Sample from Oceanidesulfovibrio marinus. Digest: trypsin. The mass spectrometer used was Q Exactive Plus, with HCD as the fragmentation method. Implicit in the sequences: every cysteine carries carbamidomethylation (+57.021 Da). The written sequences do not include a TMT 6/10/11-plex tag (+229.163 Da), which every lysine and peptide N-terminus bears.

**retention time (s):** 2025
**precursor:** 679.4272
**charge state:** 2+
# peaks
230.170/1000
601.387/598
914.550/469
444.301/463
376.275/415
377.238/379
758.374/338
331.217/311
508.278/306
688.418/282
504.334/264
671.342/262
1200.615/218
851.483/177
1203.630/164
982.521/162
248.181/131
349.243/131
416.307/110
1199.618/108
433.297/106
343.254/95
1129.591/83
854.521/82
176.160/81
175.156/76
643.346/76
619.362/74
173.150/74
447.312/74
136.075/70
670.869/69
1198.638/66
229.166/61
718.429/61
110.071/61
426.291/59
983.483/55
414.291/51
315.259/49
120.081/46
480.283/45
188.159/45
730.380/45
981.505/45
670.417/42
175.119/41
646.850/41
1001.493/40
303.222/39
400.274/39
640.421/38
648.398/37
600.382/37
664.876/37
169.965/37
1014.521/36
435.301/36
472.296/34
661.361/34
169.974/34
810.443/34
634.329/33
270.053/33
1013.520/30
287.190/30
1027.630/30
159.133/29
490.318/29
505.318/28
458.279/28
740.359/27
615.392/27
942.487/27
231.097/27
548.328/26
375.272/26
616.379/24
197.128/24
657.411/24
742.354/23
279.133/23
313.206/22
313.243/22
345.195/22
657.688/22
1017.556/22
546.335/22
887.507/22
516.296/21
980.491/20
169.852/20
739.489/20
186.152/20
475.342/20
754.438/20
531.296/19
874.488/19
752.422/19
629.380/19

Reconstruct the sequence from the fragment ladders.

The neutral mass of the precursor (m/z 679.4272, 2+) is 1356.840 Da.

Start at 19.018 (water plus a proton) and follow the y series from the C-terminus:
y1 376.275: +357.257 = K(+229.16)
y2 433.297: +57.022 = G
y3 504.334: +71.037 = A
y4 619.362: +115.028 = D
y5 718.429: +99.067 = V
y7 914.550: +196.121 = a gap (could be P + V, in either order)
y8 1027.630: +113.080 = L/I
How far from the last y ion to MH+? 330.22 = T with the terminal +229.16

The b ions, taken from the N-terminus, build up from a proton (1.007):
b1 331.217: +330.210 = T with the terminal +229.16
b2 444.301: +113.084 = L/I
b4 640.421: +196.120 = a gap (could be P + V, in either order)
b5 739.489: +99.068 = V
b6 854.521: +115.032 = D
Mass difference, last b ion to MH+ minus H2O: 485.32 = a gap (could be K(+229.16) + Q, in either order)

So far the sequence reads TL<gap 196.120>VDAGK, with masses in place of the unread parts. Read L as L or I.

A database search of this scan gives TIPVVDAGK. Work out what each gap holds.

PV weighs 196.121, for the gap of 196.120.
The whole peptide comes to 1356.838 Da, against 1356.840 measured.

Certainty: confident, 99%
Fragment ions: 230.170 is whole tag; 303.222 is a1; 331.217 is b1; 376.275 is y1; 416.307 is a2; 426.291 is b2-H2O; 433.297 is y2; 444.301 is b2; 504.334 is y3; 505.318 is y8-H2O++; 619.362 is y4; 640.421 is b4; 670.417 is precursor-H2O++; 718.429 is y5; 739.489 is b5; 854.521 is b6; 914.550 is y7; 1027.630 is y8